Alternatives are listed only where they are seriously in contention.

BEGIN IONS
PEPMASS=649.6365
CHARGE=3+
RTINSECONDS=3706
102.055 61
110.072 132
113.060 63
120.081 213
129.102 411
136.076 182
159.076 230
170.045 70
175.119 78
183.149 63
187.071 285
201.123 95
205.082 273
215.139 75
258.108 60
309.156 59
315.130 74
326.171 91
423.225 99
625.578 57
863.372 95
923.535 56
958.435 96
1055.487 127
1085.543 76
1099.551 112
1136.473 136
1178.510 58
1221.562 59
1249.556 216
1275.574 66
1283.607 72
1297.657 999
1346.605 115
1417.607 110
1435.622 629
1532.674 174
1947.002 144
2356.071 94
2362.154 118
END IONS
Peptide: DAAGYPHATHDLEGPPLDA [90%]
Mods: none
Mass error: +3.6 ppm
Species: Mus musculus
Fragment assignments: 102.06 (Imm-E) | 110.07 (Imm-H) | 136.08 (Imm-Y) | 159.08 (a_2) | 187.07 (b_2) | 205.08 (y_2) | 258.11 (b_3) | 315.13 (b_4) | 326.17 (int. PLD) | 423.23 (int. PPLD) | 1136.47 (b_11) | 1221.56 (a_12) | 1249.56 (b_12) | 1417.61 (b_14-H2O) | 1435.62 (b_14) | 1532.67 (b_15)

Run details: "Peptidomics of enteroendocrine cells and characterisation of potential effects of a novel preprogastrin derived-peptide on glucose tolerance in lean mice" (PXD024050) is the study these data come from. Sample source (organism): Mus musculus. Data were acquired on peptides that had not been treated with a protease. MS instrument: Q Exactive.